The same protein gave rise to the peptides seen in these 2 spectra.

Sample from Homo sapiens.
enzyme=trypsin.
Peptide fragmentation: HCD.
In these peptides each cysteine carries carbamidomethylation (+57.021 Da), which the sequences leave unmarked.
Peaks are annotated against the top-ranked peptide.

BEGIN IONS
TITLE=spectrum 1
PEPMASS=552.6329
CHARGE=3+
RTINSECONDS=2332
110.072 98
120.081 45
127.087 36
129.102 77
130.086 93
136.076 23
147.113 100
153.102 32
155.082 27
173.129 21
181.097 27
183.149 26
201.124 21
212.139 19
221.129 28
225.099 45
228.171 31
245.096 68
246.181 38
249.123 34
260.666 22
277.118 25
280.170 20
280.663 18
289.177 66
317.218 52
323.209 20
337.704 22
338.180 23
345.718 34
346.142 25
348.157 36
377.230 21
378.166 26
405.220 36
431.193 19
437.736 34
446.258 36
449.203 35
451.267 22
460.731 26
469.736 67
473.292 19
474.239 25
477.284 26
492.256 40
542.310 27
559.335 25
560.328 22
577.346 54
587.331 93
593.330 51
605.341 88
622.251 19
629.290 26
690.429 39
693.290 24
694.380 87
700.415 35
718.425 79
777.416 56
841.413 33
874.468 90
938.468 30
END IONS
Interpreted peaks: [(147.113, "y1 +K"), (246.181, "y2 +V"), (317.218, "y3 +A"), (446.258, "y4 +E"), (593.330, "y5 +F"), (694.380, "y6 +T"), (841.413, "y7 +M[Oxidation]"), (938.468, "y8 +P"), (469.736, "y8^2+"), (155.082, "b2 +GP"), (405.220, "b4 +IH"), (492.256, "b5 +S"), (605.341, "b6 +I"), (718.425, "b7 +L"), (129.102, "y1-18"), (130.086, "y1-17"), (228.171, "y2-18"), (777.416, "y7-64"), (874.468, "y8-64"), (437.736, "y8-64^2+"), (460.731, "y8-18^2+"), (587.331, "b6-18"), (700.415, "b7-18"), (127.087, "a2"), (377.230, "a4"), (577.346, "a6"), (690.429, "a7"), (173.129, "int(SI-28)"), (201.124, "int(SI)"), (221.129, "int(TF-28)"), (225.099, "int(HS)"), (245.096, "int(PM[Oxidation])"), (249.123, "int(TF)"), (277.118, "int(FE)"), (338.180, "int(IHS)"), (346.142, "int(PM[Oxidation]T)"), (348.157, "int(FEA)"), (378.166, "int(TFE)"), (449.203, "int(TFEA)"), (451.267, "int(IHSI)"), (622.251, "int(PM[Oxidation]TFE)"), (693.290, "int(PM[Oxidation]TFEA)"), (110.072, "Imm-H"), (120.081, "Imm-F")]
Best hit: GPIHSILPM[Oxidation]TFEAVK
Est. probability: 99%
Could also be: none found

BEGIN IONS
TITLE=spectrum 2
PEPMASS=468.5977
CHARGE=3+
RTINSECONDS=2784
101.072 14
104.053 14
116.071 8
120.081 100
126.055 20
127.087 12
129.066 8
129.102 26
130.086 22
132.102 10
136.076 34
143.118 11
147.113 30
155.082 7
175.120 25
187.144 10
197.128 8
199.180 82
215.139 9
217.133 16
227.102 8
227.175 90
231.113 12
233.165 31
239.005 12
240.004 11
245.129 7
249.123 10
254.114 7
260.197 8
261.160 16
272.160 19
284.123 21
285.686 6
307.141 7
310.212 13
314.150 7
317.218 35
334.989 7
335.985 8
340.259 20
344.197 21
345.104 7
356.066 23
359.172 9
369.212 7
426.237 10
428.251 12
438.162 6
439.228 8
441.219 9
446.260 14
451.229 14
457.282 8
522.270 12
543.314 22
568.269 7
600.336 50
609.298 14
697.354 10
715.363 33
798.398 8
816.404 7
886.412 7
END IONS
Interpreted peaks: [(147.113, "y1 +K"), (260.197, "y2 +L"), (317.218, "y3 +G"), (446.260, "y4 +E"), (543.314, "y5 +P"), (272.160, "y5^2+"), (600.336, "y6 +G"), (715.363, "y7 +D"), (816.404, "y8 +T"), (227.175, "b2 +IL"), (340.259, "b3 +L"), (129.102, "y1-18"), (130.086, "y1-17"), (428.251, "y4-18"), (697.354, "y7-18"), (798.398, "y8-18"), (199.180, "a2"), (127.087, "int(GP-28)"), (155.082, "int(GP)"), (227.102, "int(PE)"), (231.113, "int(FT-18)"), (233.165, "int(LF-28)"), (249.123, "int(FT)"), (261.160, "int(LF)"), (284.123, "int(GPE)"), (120.081, "Imm-F")]
Best hit: ILLFTTDGPEGLK
Est. probability: 99%
Could also be: none found

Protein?
Beta-galactosidase-1-like protein (GLB1L, Q6UWU2).

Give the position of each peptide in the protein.
ILLFTTDGPEGLK (213-225), GPIHSILPMTFEAVK (394-408).

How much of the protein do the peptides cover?
28 of its 654 residues (4%).